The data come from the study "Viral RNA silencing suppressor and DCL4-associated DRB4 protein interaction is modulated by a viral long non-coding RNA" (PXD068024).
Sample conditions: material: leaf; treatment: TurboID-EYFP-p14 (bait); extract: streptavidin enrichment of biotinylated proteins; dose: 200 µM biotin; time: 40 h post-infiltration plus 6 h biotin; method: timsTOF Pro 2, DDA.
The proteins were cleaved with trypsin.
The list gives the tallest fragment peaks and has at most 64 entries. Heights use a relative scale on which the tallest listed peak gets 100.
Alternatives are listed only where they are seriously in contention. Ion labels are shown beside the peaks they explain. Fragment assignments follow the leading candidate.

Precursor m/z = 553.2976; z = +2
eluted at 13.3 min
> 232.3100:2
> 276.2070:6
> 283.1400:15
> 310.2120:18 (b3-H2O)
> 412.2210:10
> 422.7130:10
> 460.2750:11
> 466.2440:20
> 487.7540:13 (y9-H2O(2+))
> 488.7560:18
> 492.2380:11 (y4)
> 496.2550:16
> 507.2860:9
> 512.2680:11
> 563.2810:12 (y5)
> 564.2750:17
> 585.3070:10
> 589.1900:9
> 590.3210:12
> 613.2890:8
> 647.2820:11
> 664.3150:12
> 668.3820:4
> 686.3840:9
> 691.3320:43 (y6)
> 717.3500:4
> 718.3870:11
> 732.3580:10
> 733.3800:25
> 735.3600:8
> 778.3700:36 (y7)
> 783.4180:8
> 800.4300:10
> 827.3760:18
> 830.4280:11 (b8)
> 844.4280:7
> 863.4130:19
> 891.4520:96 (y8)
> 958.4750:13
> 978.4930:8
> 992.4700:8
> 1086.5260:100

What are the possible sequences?
1. LTLSQATDTR (0.99)

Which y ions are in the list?
y4, y5, y6, y7 and y8.

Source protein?
Myosin-1-like (LOC104231820, A0A1U7X8C6, Nicotiana sylvestris), residues 470 to 479; number of other genes with the same peptide: 3.